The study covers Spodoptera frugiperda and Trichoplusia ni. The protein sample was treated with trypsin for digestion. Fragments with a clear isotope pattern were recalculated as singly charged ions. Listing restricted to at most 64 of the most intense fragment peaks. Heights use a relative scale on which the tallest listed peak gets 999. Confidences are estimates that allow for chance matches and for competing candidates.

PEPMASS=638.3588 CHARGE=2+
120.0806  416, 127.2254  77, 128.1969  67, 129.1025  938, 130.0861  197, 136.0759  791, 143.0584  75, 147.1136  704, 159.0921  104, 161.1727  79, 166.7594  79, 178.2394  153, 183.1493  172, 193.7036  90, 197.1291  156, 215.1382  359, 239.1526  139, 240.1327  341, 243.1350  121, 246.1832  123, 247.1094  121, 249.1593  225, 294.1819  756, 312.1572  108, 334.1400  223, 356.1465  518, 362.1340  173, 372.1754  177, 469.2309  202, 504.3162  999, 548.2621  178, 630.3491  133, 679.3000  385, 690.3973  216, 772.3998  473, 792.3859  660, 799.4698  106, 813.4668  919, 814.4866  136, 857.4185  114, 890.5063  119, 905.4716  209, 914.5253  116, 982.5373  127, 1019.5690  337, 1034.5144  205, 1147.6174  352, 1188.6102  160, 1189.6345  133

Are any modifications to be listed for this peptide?
The answer is no.

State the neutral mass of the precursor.
Using (m/z − 1.00728) × 2, the mass is 1274.703 Da.

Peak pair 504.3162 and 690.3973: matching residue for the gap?
Delta = 186.0811; match: tryptophan (W) (residue mass 186.0793).

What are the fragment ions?
y1: 147.1136
y2: 294.1819
y4: 504.3162
y5: 690.3973
y7: 890.5063
y8: 1019.5690
y9: 1147.6174
b6: 772.3998
b8: 982.5373
y1-H2O: 129.1025
y1-NH3: 130.0861
b2-H2O: 239.1526
b2-NH3: 240.1327
imm F: 120.0806
imm W: 159.0921

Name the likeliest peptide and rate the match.
* KQESLWPIFK [99%]

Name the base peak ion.
The signal at m/z 504.3162 is annotated y4: the last 4 residues (PIFK), charge 1+.

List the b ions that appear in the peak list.
b6 and b8.

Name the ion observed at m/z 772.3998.
Assignment for m/z 772.3998: b6, i.e. the first 6 residues (KQESLW), charge 1+.